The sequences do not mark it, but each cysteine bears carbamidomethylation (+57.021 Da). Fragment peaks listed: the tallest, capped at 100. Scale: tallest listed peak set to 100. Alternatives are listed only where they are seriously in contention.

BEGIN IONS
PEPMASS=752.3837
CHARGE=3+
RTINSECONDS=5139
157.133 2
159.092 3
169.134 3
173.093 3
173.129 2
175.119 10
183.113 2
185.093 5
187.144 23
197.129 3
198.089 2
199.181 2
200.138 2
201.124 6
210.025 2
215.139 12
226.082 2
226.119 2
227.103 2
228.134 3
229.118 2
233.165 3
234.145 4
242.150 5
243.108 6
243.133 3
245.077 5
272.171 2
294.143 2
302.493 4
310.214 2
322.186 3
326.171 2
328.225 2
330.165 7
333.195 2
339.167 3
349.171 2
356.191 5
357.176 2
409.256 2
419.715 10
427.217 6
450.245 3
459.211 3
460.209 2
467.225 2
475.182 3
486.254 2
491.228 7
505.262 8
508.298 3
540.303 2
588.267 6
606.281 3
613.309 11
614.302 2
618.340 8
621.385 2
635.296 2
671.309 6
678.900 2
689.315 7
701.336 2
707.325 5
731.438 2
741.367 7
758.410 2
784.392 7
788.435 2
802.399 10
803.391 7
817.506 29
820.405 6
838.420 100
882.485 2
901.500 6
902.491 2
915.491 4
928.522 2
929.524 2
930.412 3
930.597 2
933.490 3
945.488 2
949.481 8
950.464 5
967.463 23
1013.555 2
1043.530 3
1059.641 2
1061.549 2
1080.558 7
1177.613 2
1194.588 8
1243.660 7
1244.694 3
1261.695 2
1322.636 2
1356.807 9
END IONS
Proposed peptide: TLDEFTIIQNLQ(+0.98)PQYQFR [99%]
PTMs: deamidation on Q12 | Mass error: +1.0 ppm | Intensity explained: 59% | Backbone bonds with an ion: 16 of 17 | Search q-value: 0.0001 | Protein's organism: Homo sapiens | Neutral mass: 2254.129 Da
Assignments:
838.420,y6
967.463,y7
187.144,a2
215.139,b2
613.309,y4
802.399,b7-H2O
175.119,y1
419.715,y6^2
1194.588,y9
689.315,b6-H2O
741.367,y5
330.165,b3
1080.558,y8
588.267,b5-H2O
820.405,b7
201.124,int LD-CO
243.108,int QN
245.077,int DE
707.325,b6
356.191,int IQN
242.150,int IQ
915.491,b8-H2O
197.129,b2-H2O
933.490,b8
450.245,y3
322.186,y2
459.211,b4
1043.530,b9-H2O
243.133,int LQ(+0.98)
228.134,int NL
606.281,b5
1322.636,y10
200.138,int NL-CO
226.119,int PQ
227.103,int Q(+0.98)P
1061.549,b9
229.118,int LD
310.214,int TII-H2O
357.176,int NLQ(+0.98)
328.225,int TII

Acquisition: Sample origin: Homo sapiens. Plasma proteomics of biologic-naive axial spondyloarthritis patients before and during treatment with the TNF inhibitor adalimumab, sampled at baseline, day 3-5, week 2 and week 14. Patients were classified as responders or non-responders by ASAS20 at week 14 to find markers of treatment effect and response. Experimental condition: material: depleted plasma; time: baseline; treatment: none (pre-treatment); clinical group: axial spondyloarthritis, responder. Proteolytic enzyme: trypsin. MS used: Q Exactive HF.